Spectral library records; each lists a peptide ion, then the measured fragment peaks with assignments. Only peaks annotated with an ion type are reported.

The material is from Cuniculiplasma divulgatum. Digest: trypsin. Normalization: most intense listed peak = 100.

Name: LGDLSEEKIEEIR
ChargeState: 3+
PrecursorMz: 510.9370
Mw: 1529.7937
peaks:
  143.115: 13  # a2
  171.111: 23  # b2
  546.289: 11  # y4
  566.797: 20  # y9 2+
  623.341: 11  # y10 2+
  787.473: 14  # y6
  916.507: 7  # y7
  1045.559: 8  # y8
  1132.588: 18  # y9
  1360.705: 29  # y11
  1417.717: 100  # y12
Posterior probability: 99%